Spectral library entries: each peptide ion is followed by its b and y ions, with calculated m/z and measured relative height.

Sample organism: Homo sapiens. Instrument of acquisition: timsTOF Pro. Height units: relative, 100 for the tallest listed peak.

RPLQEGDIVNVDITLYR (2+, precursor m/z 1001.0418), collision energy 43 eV
Peak: 1377.737, Intensity: 35 = y12
Peak: 1336.686, Intensity: 37 = b12
Peak: 1122.590, Intensity: 32 = b10
Peak: 993.536, Intensity: 53 = y8
Peak: 909.479, Intensity: 61 = b8
Peak: 796.395, Intensity: 43 = b7
Peak: 665.398, Intensity: 69 = y5
Peak: 624.346, Intensity: 100 = b5

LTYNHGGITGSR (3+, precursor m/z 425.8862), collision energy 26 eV
Peak: 1061.512, Intensity: 7 = y10
Peak: 898.449, Intensity: 44 = y9
Peak: 856.431, Intensity: 6 = b8
Peak: 784.406, Intensity: 93 = y8
Peak: 743.347, Intensity: 15 = b7
Peak: 647.347, Intensity: 100 = y7
Peak: 629.304, Intensity: 8 = b5
Peak: 590.326, Intensity: 76 = y6
Peak: 581.784, Intensity: 31 = y11++
Peak: 551.270, Intensity: 3 = b11++
Peak: 533.304, Intensity: 18 = y5
Peak: 531.260, Intensity: 14 = y10++
Peak: 492.245, Intensity: 7 = b4
Peak: 479.243, Intensity: 9 = b9++
Peak: 449.728, Intensity: 40 = y9++
Peak: 428.719, Intensity: 7 = b8++
Peak: 420.220, Intensity: 34 = y4
Peak: 392.707, Intensity: 55 = y8++
Peak: 378.202, Intensity: 7 = b3
Peak: 372.177, Intensity: 7 = b7++
Peak: 319.172, Intensity: 17 = y3
Peak: 262.151, Intensity: 11 = y2
Peak: 215.139, Intensity: 6 = b2

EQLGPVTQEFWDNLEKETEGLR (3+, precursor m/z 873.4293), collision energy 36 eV
Peak: 1181.090, Intensity: 72 = y20++
Peak: 1124.548, Intensity: 53 = y19++
Peak: 1096.037, Intensity: 41 = y18++
Peak: 1047.510, Intensity: 70 = y17++
Peak: 997.976, Intensity: 79 = y16++
Peak: 947.453, Intensity: 100 = y15++
Peak: 832.452, Intensity: 70 = y7
Peak: 745.368, Intensity: 72 = y12++
Peak: 725.383, Intensity: 69 = b7
Peak: 575.315, Intensity: 91 = y5
Peak: 371.193, Intensity: 48 = b3

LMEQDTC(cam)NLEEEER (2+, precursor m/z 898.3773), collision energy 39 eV
Peak: 1363.550, Intensity: 6 = b11
Peak: 1294.522, Intensity: 57 = y10
Peak: 718.308, Intensity: 48 = b6
Peak: 691.289, Intensity: 45 = y5
Peak: 617.260, Intensity: 53 = b5
Peak: 502.233, Intensity: 51 = b4
Peak: 374.174, Intensity: 100 = b3

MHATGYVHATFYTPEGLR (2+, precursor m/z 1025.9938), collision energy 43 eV
Peak: 1291.643, Intensity: 52 = y11
Peak: 1083.547, Intensity: 21 = y9
Peak: 760.345, Intensity: 82 = b7
Peak: 672.367, Intensity: 100 = y6
Peak: 661.276, Intensity: 73 = b6
Peak: 571.320, Intensity: 47 = y5

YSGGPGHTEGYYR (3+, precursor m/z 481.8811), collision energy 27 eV
Peak: 1106.454, Intensity: 38 = b11
Peak: 1079.490, Intensity: 38 = y9
Peak: 982.438, Intensity: 61 = y8
Peak: 943.390, Intensity: 6 = b10
Peak: 925.416, Intensity: 33 = y7
Peak: 788.357, Intensity: 98 = y6
Peak: 687.310, Intensity: 39 = y5
Peak: 640.786, Intensity: 31 = y12++
Peak: 597.270, Intensity: 54 = y11++
Peak: 568.760, Intensity: 50 = y10++
Peak: 558.267, Intensity: 100 = y4
Peak: 540.249, Intensity: 75 = y9++
Peak: 491.723, Intensity: 46 = y8++
Peak: 463.212, Intensity: 63 = y7++

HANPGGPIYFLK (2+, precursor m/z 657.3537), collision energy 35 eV
Peak: 1176.641, Intensity: 15 = y11
Peak: 1167.595, Intensity: 38 = b11
Peak: 1105.604, Intensity: 49 = y10
Peak: 1054.510, Intensity: 100 = b10
Peak: 991.561, Intensity: 28 = y9
Peak: 907.442, Intensity: 57 = b9
Peak: 894.508, Intensity: 47 = y8
Peak: 744.379, Intensity: 58 = b8
Peak: 570.329, Intensity: 88 = y4
Peak: 534.242, Intensity: 71 = b6
Peak: 420.199, Intensity: 93 = b4
Peak: 323.146, Intensity: 74 = b3
Peak: 260.197, Intensity: 62 = y2

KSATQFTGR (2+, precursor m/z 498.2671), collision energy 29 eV
Peak: 867.432, Intensity: 100 = y8
Peak: 780.400, Intensity: 36 = y7
Peak: 709.363, Intensity: 31 = y6
Peak: 663.346, Intensity: 34 = b6
Peak: 608.315, Intensity: 49 = y5
Peak: 480.257, Intensity: 38 = y4
Peak: 333.188, Intensity: 44 = y3
Peak: 232.140, Intensity: 37 = y2

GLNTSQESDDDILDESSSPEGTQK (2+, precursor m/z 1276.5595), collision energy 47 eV
Peak: 1277.586, Intensity: 57 = y12
Peak: 1164.501, Intensity: 86 = y11
Peak: 1162.449, Intensity: 77 = b11
Peak: 1047.422, Intensity: 37 = b10
Peak: 932.396, Intensity: 100 = b9
Peak: 920.432, Intensity: 67 = y9
Peak: 833.400, Intensity: 48 = y8
Peak: 746.368, Intensity: 52 = y7
Peak: 730.337, Intensity: 74 = b7
Peak: 659.336, Intensity: 70 = y6

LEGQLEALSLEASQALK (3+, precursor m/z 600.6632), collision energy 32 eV
Peak: 946.520, Intensity: 51 = y9
Peak: 941.494, Intensity: 40 = b9
Peak: 859.488, Intensity: 46 = y8
Peak: 746.404, Intensity: 100 = y7
Peak: 741.378, Intensity: 52 = b7
Peak: 670.341, Intensity: 34 = b6
Peak: 617.362, Intensity: 68 = y6
Peak: 546.325, Intensity: 50 = y5
Peak: 541.298, Intensity: 52 = b5
Peak: 459.293, Intensity: 66 = y4
Peak: 428.214, Intensity: 75 = b4
Peak: 331.234, Intensity: 50 = y3
Peak: 243.134, Intensity: 48 = b2

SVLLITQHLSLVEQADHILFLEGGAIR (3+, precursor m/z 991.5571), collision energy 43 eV
Peak: 1433.836, Intensity: 19 = b13
Peak: 1411.769, Intensity: 47 = y13
Peak: 1340.732, Intensity: 8 = y12
Peak: 1337.240, Intensity: 46 = y24++
Peak: 1304.794, Intensity: 14 = b12
Peak: 1280.698, Intensity: 32 = y23++
Peak: 1250.694, Intensity: 21 = b22++
Peak: 1225.705, Intensity: 30 = y11
Peak: 1224.156, Intensity: 31 = y22++
Peak: 1186.173, Intensity: 39 = b21++
Peak: 1173.632, Intensity: 27 = y21++
Peak: 1129.631, Intensity: 21 = b20++
Peak: 1109.603, Intensity: 18 = y20++
Peak: 1092.641, Intensity: 19 = b10
Peak: 1088.646, Intensity: 24 = y10
Peak: 1056.097, Intensity: 26 = b19++
Peak: 1041.073, Intensity: 35 = y19++
Peak: 1005.609, Intensity: 24 = b9
Peak: 999.555, Intensity: 48 = b18++
Peak: 984.531, Intensity: 35 = y18++
Peak: 975.562, Intensity: 26 = y9
Peak: 943.013, Intensity: 24 = b17++
Peak: 941.015, Intensity: 45 = y17++
Peak: 892.525, Intensity: 31 = b8
Peak: 862.478, Intensity: 38 = y8
Peak: 816.970, Intensity: 39 = b15++
Peak: 781.451, Intensity: 58 = b14++
Peak: 770.418, Intensity: 36 = y14++
Peak: 755.466, Intensity: 23 = b7
Peak: 715.410, Intensity: 35 = y7
Peak: 706.388, Intensity: 61 = y13++
Peak: 670.870, Intensity: 35 = y12++
Peak: 627.408, Intensity: 22 = b6
Peak: 613.356, Intensity: 43 = y11++
Peak: 602.326, Intensity: 22 = y6
Peak: 526.360, Intensity: 49 = b5
Peak: 473.283, Intensity: 24 = y5
Peak: 413.276, Intensity: 21 = b4
Peak: 359.240, Intensity: 28 = y3
Peak: 300.192, Intensity: 100 = b3

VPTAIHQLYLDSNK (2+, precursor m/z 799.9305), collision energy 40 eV
Peak: 1452.748, Intensity: 20 = b13
Peak: 1251.673, Intensity: 12 = b11
Peak: 1230.648, Intensity: 15 = y10
Peak: 1136.646, Intensity: 26 = b10
Peak: 1117.564, Intensity: 34 = y9
Peak: 1023.562, Intensity: 23 = b9
Peak: 980.505, Intensity: 42 = y8
Peak: 860.499, Intensity: 50 = b8
Peak: 852.446, Intensity: 10 = y7
Peak: 747.415, Intensity: 30 = b7
Peak: 739.362, Intensity: 43 = y6
Peak: 619.356, Intensity: 51 = b6
Peak: 576.299, Intensity: 12 = y5
Peak: 482.297, Intensity: 51 = b5
Peak: 463.215, Intensity: 39 = y4
Peak: 369.213, Intensity: 36 = b4
Peak: 348.188, Intensity: 68 = y3
Peak: 298.176, Intensity: 100 = b3

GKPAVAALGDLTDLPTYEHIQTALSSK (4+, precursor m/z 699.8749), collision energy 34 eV
Peak: 1702.865, Intensity: 4 = y15
Peak: 1474.754, Intensity: 5 = y13
Peak: 1377.701, Intensity: 3 = y12
Peak: 1322.731, Intensity: 1 = b14
Peak: 1276.653, Intensity: 3 = y11
Peak: 1222.139, Intensity: 5 = y23++
Peak: 1209.647, Intensity: 5 = b13
Peak: 1137.087, Intensity: 10 = y21++
Peak: 1113.590, Intensity: 14 = y10
Peak: 1101.568, Intensity: 15 = y20++
Peak: 1094.620, Intensity: 5 = b12
Peak: 1045.026, Intensity: 11 = y19++
Peak: 993.573, Intensity: 6 = b11
Peak: 984.547, Intensity: 3 = y9
Peak: 959.002, Intensity: 6 = y17++
Peak: 902.460, Intensity: 29 = y16++
Peak: 880.489, Intensity: 16 = b10
Peak: 851.936, Intensity: 23 = y15++
Peak: 847.488, Intensity: 11 = y8
Peak: 794.422, Intensity: 16 = y14++
Peak: 765.462, Intensity: 8 = b9
Peak: 760.920, Intensity: 11 = b16++
Peak: 737.880, Intensity: 100 = y13++
Peak: 734.404, Intensity: 19 = y7
Peak: 708.440, Intensity: 34 = b8
Peak: 689.354, Intensity: 12 = y12++
Peak: 638.830, Intensity: 9 = y11++
Peak: 606.346, Intensity: 16 = y6
Peak: 605.327, Intensity: 7 = b13++
Peak: 595.356, Intensity: 35 = b7
Peak: 557.299, Intensity: 21 = y10++
Peak: 547.814, Intensity: 11 = b12++
Peak: 524.319, Intensity: 21 = b6
Peak: 505.298, Intensity: 10 = y5
Peak: 492.777, Intensity: 8 = y9++
Peak: 453.282, Intensity: 9 = b5
Peak: 440.748, Intensity: 10 = b10++
Peak: 434.261, Intensity: 7 = y4
Peak: 424.248, Intensity: 10 = y8++
Peak: 354.724, Intensity: 16 = b8++
Peak: 321.177, Intensity: 18 = y3
Peak: 283.176, Intensity: 12 = b3
Peak: 234.145, Intensity: 15 = y2

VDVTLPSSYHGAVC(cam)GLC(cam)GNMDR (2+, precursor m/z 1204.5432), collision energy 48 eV
Peak: 1656.805, Intensity: 31 = b16
Peak: 1486.699, Intensity: 38 = b14
Peak: 1446.604, Intensity: 45 = y13
Peak: 1326.669, Intensity: 20 = b13
Peak: 1309.545, Intensity: 16 = y12
Peak: 1252.523, Intensity: 31 = y11
Peak: 1227.600, Intensity: 31 = b12
Peak: 1156.563, Intensity: 32 = b11
Peak: 1099.542, Intensity: 70 = b10
Peak: 1082.418, Intensity: 52 = y9
Peak: 962.483, Intensity: 59 = b9
Peak: 922.387, Intensity: 50 = y8
Peak: 865.365, Intensity: 38 = y7
Peak: 752.281, Intensity: 20 = y6
Peak: 712.388, Intensity: 58 = b7
Peak: 592.251, Intensity: 52 = y5
Peak: 535.229, Intensity: 24 = y4
Peak: 528.303, Intensity: 24 = b5
Peak: 415.219, Intensity: 100 = b4